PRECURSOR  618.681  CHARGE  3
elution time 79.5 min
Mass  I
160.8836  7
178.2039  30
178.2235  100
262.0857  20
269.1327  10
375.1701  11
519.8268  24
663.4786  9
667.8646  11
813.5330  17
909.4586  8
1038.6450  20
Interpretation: TC[Carbamidomethyl]ILDVNPQALK[GG]VLR [probable, 90%]
Molecular formula: C80H140N24O24S
Monoisotopic mass: 1853.0193 Da
Intensity explained: 35%
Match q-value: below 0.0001
Protein match: Protein PALS2 (PALS2, Q9NZW5)
Organism: Homo sapiens
Order not shown by the fragments: T1-C2, L4-N7, P8-Q9, A10-R15
Ion assignments:
- y8 2+, 519.83
- b2, 262.09
- y8, 1038.65
- y6, 813.53
- b3, 375.17

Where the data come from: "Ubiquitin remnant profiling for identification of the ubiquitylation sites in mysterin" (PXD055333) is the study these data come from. Species: Homo sapiens. Sample conditions: strain: HEK293T; material: cells; genotype: mysterin wild type overexpression; extract: K-ε-GG ubiquitin remnant peptide enrichment. The enzyme used for digestion was trypsin. Spectra were acquired by HCD fragmentation; the instrument was Orbitrap Fusion Lumos.